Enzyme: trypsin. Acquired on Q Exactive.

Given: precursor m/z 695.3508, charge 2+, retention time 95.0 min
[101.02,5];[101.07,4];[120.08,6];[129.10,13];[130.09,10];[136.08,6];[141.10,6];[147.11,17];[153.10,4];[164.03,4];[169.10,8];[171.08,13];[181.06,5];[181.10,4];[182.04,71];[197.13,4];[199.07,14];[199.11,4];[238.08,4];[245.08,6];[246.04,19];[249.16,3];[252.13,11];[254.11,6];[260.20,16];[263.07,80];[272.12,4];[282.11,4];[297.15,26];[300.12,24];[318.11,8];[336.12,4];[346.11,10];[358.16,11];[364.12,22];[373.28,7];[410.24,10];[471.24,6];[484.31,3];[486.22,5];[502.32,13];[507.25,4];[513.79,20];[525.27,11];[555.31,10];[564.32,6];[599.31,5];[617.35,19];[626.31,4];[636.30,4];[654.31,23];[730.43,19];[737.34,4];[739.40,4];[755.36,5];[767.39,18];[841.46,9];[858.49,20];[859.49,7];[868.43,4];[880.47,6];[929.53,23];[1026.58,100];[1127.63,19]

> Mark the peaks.
147.11 is y(1) | 260.20 is y(2) | 373.28 is y(3) | 502.32 is y(4) | 617.35 is y(5) | 730.43 is y(6) | 858.49 is y(7) | 929.53 is y(8) | 1026.58 is y(9) | 513.79 is y(9)++ | 1127.63 is y(10) | 564.32 is y(10)++ | 263.07 is b(2) | 364.12 is b(3) | 129.10 is y(1)-H2O | 130.09 is y(1)-NH3 | 484.31 is y(4)-H2O | 841.46 is y(7)-NH3 | 555.31 is y(10)-H2O++ | 199.07 is b(2)-CH4SO | 300.12 is b(3)-CH4SO | 346.11 is b(3)-H2O | 336.12 is a(3) | 141.10 is internal PA-CO | 169.10 is internal PA | 181.10 is internal TP-H2O | 199.11 is internal TP | 245.08 is internal DE | 297.15 is internal PAQ | 358.16 is internal IDE | 410.24 is internal PAQI | 471.24 is internal IDEI | 486.22 is internal QIDE | 525.27 is internal PAQID | 654.31 is internal PAQIDE | 101.07 is Q immonium

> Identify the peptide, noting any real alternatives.
DM[Oxidation]TPAQIDEILK
Conf.: firm, 99%
Alternatives: none